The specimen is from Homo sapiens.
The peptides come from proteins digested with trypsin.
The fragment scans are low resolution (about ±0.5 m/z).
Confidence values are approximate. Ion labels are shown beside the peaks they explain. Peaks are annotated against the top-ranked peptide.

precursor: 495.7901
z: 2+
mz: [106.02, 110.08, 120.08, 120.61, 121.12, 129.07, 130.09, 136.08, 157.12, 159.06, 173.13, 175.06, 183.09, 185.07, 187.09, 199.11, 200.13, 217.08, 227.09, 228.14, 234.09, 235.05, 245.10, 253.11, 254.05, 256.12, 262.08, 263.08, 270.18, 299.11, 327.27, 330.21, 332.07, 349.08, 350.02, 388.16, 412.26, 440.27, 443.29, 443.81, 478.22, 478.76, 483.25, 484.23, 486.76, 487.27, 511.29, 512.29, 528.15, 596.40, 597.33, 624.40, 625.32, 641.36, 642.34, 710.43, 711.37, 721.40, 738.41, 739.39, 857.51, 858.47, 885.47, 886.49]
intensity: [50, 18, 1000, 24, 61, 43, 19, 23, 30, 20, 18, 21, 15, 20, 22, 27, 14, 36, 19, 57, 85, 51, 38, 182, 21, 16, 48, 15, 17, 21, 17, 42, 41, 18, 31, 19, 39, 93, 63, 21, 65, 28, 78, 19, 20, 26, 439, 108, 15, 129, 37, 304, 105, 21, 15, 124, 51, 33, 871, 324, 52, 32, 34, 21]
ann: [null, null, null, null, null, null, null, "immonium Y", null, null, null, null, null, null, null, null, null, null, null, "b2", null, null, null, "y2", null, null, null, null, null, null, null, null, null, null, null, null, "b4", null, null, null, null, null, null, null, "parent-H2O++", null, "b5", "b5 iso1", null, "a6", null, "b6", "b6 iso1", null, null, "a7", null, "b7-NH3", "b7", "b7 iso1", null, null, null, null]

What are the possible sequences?
ARIAVLNAY
Probability correct: 0.98